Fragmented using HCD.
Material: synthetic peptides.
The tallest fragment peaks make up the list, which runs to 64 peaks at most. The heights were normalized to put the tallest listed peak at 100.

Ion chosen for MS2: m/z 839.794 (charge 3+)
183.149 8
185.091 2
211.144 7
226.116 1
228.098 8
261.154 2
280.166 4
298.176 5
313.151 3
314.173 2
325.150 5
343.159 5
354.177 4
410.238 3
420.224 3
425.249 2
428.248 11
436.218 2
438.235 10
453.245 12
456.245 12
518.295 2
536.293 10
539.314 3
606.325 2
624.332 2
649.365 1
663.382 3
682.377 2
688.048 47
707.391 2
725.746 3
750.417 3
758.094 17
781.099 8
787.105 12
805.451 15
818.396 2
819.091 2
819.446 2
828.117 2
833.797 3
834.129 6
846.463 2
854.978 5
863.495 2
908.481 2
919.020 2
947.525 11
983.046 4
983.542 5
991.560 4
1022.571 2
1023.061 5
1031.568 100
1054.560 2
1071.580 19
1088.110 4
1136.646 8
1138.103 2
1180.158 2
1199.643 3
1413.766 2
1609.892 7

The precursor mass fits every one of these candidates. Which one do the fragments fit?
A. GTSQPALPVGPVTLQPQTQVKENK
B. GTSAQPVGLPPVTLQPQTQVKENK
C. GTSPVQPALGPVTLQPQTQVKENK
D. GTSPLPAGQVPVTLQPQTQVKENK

Answer: D

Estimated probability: 99%
Peaks accounted for: 183.149 [PL-CO internal], 185.091 [SP internal], 211.144 [PL internal], 226.116 [QP internal], 228.098 [b3-H2O], 261.154 [y2], 280.166 [SPL-H2O internal], 298.176 [SPL internal], 325.150 [b4-H2O], 343.159 [b4], 354.177 [QPQ internal], 428.248 [a5], 438.235 [b5-H2O], 453.245 [PAGQV internal], 456.245 [b5], 518.295 [y4], 536.293 [y9 2+], 606.325 [b7-H2O], 624.332 [b7], 707.391 [y12 2+], 758.094 [y21 3+], 787.105 [y22 3+], 805.451 [y14 2+], 833.797 [precursor-H2O 3+], 834.129 [precursor-NH3 3+], 846.463 [y7], 854.978 [y15 2+], 908.481 [b10], 919.020 [y16 2+], 947.525 [y17 2+], 983.046 [y18 2+], 983.542 [y18 2+ 13C], 1022.571 [y19-H2O 2+], 1023.061 [y19-NH3 2+], 1031.568 [y19 2+], 1054.560 [y9-NH3], 1071.580 [y9], 1088.110 [y20 2+], 1136.646 [y21 2+], 1180.158 [y22 2+], 1199.643 [y10], 1413.766 [y12], 1609.892 [y14]